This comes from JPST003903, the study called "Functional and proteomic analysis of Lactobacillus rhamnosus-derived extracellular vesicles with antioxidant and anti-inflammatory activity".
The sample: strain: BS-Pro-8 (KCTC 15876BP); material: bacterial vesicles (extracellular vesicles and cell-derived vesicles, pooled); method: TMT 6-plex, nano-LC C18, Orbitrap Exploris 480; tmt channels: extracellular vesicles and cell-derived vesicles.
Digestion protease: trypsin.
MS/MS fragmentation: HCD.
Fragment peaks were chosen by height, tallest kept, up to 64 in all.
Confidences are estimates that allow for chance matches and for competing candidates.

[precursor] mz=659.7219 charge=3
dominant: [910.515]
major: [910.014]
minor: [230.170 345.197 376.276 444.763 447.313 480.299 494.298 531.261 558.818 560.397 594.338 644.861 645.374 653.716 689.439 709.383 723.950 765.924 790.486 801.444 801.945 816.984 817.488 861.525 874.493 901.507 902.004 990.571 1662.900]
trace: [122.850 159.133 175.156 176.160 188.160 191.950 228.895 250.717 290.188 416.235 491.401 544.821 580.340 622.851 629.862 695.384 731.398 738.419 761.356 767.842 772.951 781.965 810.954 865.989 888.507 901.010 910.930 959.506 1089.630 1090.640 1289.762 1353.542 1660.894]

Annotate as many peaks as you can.
- 376.28: y1
- 447.31: y2
- 560.40: y3
- 689.44: y4
- 790.49: y5
- 861.53: y6
- 990.57: y7
- 1089.63: y8
- 723.95: y9++
- 816.98: y11++
- 345.20: b1
- 416.24: b2
- 531.26: b3
- 444.76: b4++
- 494.30: b5++
- 558.82: b6++
- 594.34: b7++
- 644.86: b8++
- 709.38: b9++
- 765.92: b10++
- 801.44: b11++
- 772.95: y10-NH3++
- 653.72: precursor-H2O+++
- 230.17: intact tag
- 801.95: b11++ isotope
- 817.49: y11++ isotope
- 1090.64: y8 isotope

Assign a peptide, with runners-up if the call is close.
1) [TMT6plex]-DADK[TMT6plex]VEATELAK[TMT6plex] (99%)

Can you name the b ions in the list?
b1, b2, b3, b4, b5, b6, b7, b8, b9, b10 and b11.